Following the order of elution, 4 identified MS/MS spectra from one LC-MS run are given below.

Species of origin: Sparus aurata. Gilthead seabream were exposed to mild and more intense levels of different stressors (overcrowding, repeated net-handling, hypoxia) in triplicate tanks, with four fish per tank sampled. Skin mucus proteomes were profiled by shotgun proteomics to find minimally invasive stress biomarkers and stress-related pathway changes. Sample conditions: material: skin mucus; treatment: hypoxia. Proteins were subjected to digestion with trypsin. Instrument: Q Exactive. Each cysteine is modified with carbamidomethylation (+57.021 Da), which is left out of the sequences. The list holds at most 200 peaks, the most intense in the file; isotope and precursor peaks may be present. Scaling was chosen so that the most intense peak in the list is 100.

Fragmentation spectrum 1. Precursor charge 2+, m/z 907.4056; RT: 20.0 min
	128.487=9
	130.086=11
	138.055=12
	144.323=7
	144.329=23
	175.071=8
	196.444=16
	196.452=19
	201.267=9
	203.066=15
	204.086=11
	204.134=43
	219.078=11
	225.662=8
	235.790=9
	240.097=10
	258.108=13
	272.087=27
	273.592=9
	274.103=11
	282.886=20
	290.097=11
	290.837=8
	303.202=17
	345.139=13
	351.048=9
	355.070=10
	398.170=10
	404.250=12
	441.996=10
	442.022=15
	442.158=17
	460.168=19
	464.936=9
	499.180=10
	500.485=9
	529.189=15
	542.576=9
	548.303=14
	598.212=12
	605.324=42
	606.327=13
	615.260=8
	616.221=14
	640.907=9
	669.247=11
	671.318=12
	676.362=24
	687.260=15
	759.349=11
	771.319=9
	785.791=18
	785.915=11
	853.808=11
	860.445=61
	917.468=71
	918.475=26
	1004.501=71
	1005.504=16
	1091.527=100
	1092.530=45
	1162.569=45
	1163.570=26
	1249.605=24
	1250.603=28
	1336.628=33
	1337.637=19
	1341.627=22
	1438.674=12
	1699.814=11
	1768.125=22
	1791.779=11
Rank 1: DSSSTSSASSGPSAGGSTVGK (firm)
Mods: none
Molecular formula: C69H116N22O35
Mass error: -0.4 ppm
Cleavages seen: 15 of 20
Annotated peaks: y2 +GK (204.134) | y3 +V (303.202) | y4 +T (404.250) | y6 +GS (548.303) | y7 +G (605.324) | y8 +A (676.362) | y10 +PS (860.445) | y11 +G (917.468) | y12 +S (1004.501) | y13 +S (1091.527) | y14 +A (1162.569) | y15 +S (1249.605) | y16 +S (1336.628) | b2 +DS (203.066) | b3 +S (290.097) | y1-NH3 (130.086) | b3-H2O (272.087) | b5-H2O (460.168) | a2 (175.071) | y7 M+1 (606.327) | y11 M+1 (918.475) | y12 M+1 (1005.504) | y13 M+1 (1092.530) | y14 M+1 (1163.570) | y15 M+1 (1250.603) | y16 M+1 (1337.637)

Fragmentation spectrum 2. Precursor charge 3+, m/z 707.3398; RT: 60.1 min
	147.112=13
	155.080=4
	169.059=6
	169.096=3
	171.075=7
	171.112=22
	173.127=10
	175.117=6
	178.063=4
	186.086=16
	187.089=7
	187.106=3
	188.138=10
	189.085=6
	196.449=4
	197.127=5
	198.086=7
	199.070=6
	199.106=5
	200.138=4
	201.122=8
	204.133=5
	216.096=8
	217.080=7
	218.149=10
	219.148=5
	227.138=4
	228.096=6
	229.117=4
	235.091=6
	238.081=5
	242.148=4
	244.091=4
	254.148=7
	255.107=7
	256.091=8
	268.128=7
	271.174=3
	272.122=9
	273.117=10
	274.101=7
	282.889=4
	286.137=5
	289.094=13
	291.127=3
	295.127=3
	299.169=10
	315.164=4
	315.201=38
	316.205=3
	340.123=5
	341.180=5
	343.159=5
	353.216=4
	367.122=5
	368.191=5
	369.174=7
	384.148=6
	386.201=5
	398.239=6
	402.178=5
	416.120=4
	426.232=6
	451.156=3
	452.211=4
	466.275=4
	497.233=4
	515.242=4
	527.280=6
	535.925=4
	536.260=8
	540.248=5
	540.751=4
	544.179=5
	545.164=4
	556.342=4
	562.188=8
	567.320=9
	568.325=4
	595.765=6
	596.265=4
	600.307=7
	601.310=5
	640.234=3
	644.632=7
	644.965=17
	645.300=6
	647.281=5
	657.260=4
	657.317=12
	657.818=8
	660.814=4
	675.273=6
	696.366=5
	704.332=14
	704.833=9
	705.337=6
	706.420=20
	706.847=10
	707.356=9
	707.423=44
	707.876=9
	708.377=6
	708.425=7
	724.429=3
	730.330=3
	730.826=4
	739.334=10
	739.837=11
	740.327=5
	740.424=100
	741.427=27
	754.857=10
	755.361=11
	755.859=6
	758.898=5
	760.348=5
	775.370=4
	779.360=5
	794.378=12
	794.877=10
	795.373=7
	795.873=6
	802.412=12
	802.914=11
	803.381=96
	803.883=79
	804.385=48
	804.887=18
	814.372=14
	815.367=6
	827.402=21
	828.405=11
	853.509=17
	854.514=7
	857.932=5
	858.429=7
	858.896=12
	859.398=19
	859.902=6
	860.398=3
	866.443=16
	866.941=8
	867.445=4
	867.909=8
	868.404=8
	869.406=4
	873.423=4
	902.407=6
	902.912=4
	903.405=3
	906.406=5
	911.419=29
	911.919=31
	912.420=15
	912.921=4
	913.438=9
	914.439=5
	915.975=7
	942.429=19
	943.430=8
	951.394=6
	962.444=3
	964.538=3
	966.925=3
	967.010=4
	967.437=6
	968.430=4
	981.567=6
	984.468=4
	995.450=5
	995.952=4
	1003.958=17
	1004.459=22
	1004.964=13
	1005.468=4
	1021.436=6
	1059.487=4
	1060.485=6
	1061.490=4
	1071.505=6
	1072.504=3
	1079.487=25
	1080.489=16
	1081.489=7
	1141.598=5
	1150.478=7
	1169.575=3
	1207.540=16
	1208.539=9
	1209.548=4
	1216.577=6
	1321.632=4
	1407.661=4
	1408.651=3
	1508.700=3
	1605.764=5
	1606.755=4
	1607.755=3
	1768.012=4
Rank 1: LGQSEPTSLQHDMETYRK (firm)
Mods: none
Molecular formula: C89H142N26O32S
Mass error: -1.3 ppm
Cleavages seen: 16 of 17
Annotated peaks: y1 +K (147.112) | y3 +YR (466.275) | y4 +T (567.320) | y5 +E (696.366) | y6 +M (827.402) | y7 +D (942.429) | y8 +H (1079.487) | y8++ (540.248) | y9 +Q (1207.540) | y10++ +L (660.814) | y11 +S (1407.661) | y11++ (704.332) | y12 +T (1508.700) | y12++ (754.857) | y13 +P (1605.764) | y13++ (803.381) | y14++ +E (867.909) | y15++ +S (911.419) | y17++ +GQ (1003.958) | b2 +LG (171.112) | b3 +Q (299.169) | b4 +S (386.201) | b5 +E (515.242) | y9-NH3++ (595.765) | y13-H2O++ (794.378) | y14-H2O++ (858.896) | y14-NH3++ (859.398) | y15-H2O++ (902.407) | y17-NH3++ (995.450) | b4-H2O (368.191) | b4-NH3 (369.174) | b5-H2O (497.233) | a3 (271.174) | GQS-H2O internal (255.107) | PTS-H2O internal (268.128) | GQS internal (273.117) | PTS internal (286.137) | PTSLQ internal (527.280) | y8++ M+1 (540.751) | y4 M+1 (568.325) | y9-NH3++ M+1 (596.265) | y11++ M+1 (704.833) | y11++ M+2 (705.337) | y12++ M+1 (755.361) | y12++ M+2 (755.859) | y13-H2O++ M+1 (794.877) | y13-H2O++ M+2 (795.373) | y13-H2O++ M+3 (795.873) | y13++ M+1 (803.883) | y6 M+1 (828.405) | y14-NH3++ M+1 (859.902) | y14-NH3++ M+2 (860.398) | y14++ M+1 (868.404) | y15-H2O++ M+1 (902.912) | y15-H2O++ M+2 (903.405) | y15++ M+1 (911.919) | y15++ M+2 (912.420) | y15++ M+3 (912.921) | y7 M+1 (943.430) | y17-NH3++ M+1 (995.952) | y17++ M+1 (1004.459) | y17++ M+2 (1004.964) | y17++ M+3 (1005.468) | y8 M+1 (1080.489) | y8 M+2 (1081.489) | y9 M+1 (1208.539) | y9 M+2 (1209.548) | y13 M+1 (1606.755) | y13 M+2 (1607.755)
Another precursor seems to contribute: VDQSAVGFDYQGK, 2+, precursor 707.34. Ions: y2 (204.133) | b3 (343.159) | b7 (657.317) | b8 (804.385) | y7 (814.372) | y8 (913.438) | y9 (984.468) | y10 (1071.505)

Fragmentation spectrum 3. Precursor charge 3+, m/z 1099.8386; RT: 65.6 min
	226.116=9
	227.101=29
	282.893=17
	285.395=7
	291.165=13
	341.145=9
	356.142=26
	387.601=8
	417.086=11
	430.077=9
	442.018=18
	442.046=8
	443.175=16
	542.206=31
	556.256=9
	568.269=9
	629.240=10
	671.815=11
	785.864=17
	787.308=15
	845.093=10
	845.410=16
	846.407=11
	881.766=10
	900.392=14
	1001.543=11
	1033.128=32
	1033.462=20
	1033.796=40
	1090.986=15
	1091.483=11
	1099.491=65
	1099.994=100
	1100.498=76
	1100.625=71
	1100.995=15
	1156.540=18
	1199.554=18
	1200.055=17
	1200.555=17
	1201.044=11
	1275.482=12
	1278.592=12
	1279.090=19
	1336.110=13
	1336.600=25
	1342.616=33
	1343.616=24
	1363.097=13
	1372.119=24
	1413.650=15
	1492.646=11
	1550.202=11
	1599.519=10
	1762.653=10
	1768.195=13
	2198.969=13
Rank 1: ISPEEADSASLPQNTNTEAPEVGDRPGEDGSK (good)
Mods: none
Molecular formula: C134H213N39O58
Mass error: +0.7 ppm
Cleavages seen: 9 of 31
Annotated peaks: y3 +GSK (291.165) | y8 (845.410) | y13 (1342.616) | y13++ (671.815) | y14 +A (1413.650) | y23++ (1199.554) | y25++ +SA (1278.592) | y26++ +D (1336.110) | y30+++ (1033.128) | b5 (556.256) | b9 (900.392) | y21-NH3++ (1090.986) | y27-NH3++ (1363.097) | PEE internal (356.142) | SPEE internal (443.175) | PEEAD internal (542.206) | PEEADS internal (629.240) | y8 M+1 (846.407) | y30+++ M+1 (1033.462) | y30+++ M+2 (1033.796) | y21-NH3++ M+1 (1091.483) | y23++ M+1 (1200.055) | y23++ M+2 (1200.555) | y25++ M+1 (1279.090) | y13 M+1 (1343.616)

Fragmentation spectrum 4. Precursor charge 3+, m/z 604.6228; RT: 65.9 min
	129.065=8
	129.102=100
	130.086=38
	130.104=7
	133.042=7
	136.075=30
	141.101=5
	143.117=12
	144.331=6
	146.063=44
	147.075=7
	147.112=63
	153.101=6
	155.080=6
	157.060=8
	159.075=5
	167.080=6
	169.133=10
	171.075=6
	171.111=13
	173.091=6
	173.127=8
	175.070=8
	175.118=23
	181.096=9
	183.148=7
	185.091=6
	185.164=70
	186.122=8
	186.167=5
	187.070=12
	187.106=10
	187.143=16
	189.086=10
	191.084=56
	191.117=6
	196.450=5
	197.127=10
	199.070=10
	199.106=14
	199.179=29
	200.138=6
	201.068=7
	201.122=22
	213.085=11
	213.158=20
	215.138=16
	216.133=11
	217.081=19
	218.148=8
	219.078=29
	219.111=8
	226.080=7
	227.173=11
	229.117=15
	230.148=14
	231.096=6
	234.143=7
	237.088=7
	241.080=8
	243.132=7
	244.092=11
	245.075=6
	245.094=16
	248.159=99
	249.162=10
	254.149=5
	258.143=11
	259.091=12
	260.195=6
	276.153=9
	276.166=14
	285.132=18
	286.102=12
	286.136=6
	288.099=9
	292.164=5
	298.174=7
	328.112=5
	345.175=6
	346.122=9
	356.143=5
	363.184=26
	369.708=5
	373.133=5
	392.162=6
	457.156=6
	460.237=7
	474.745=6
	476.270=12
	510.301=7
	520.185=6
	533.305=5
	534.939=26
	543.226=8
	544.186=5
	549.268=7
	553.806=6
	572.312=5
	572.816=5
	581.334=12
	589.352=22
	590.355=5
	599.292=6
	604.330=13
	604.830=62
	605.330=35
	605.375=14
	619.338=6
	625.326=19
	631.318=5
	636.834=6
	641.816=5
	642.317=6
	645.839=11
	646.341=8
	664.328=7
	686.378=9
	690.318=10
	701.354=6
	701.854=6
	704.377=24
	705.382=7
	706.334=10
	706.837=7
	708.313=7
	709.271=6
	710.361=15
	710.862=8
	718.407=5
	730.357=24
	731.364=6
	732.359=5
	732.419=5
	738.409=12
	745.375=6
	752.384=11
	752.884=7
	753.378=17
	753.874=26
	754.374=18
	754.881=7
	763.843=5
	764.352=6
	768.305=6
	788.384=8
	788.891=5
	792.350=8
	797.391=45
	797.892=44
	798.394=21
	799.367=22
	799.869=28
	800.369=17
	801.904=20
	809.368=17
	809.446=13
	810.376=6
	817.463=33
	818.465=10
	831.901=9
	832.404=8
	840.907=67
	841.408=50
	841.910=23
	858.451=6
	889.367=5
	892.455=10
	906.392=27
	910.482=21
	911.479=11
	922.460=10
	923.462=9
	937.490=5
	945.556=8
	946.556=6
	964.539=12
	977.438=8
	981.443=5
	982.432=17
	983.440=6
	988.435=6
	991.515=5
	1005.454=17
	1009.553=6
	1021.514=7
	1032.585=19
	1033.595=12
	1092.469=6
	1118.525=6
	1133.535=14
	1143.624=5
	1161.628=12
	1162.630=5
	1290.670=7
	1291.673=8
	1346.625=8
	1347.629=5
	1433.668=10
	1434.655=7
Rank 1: MSSSEEESKIDLLDTK (firm)
Mods: none
Molecular formula: C74H126N18O32S
Mass error: -2.2 ppm
Cleavages seen: 15 of 15
Annotated peaks: y1 +K (147.112) | y2 +T (248.159) | y3 +D (363.184) | y4 +L (476.270) | y5 +L (589.352) | y6 +D (704.377) | y7 +I (817.463) | y8 +K (945.556) | y9 +S (1032.585) | y10 +E (1161.628) | y11 +E (1290.670) | y11++ (645.839) | y12++ +E (710.361) | y13++ +S (753.874) | y14++ +S (797.391) | y15++ +S (840.907) | b2 +MS (219.078) | y1-H2O (129.102) | y1-NH3 (130.086) | y2-H2O (230.148) | y3-H2O (345.175) | y3-H2O++ (173.091) | y10-H2O (1143.624) | y10-H2O++ (572.312) | y11-H2O++ (636.834) | y12-H2O++ (701.354) | y14-H2O++ (788.384) | y15-H2O++ (831.901) | b2-H2O (201.068) | b3-H2O (288.099) | a2 (191.084) | SEE-H2O internal (328.112) | SEE internal (346.122) | y1-H2O M+1 (130.104) | y2 M+1 (249.162) | y10-H2O++ M+1 (572.816) | y5 M+1 (590.355) | y11++ M+1 (646.341) | y12-H2O++ M+1 (701.854) | y6 M+1 (705.382) | y12++ M+1 (710.862) | y13++ M+1 (754.374) | y13++ M+2 (754.881) | y14-H2O++ M+1 (788.891) | y14++ M+1 (797.892) | y14++ M+2 (798.394) | y7 M+1 (818.465) | y15-H2O++ M+1 (832.404) | y15++ M+1 (841.408) | y15++ M+2 (841.910) | y8 M+1 (946.556) | y9 M+1 (1033.595) | y10 M+1 (1162.630) | y11 M+1 (1291.673)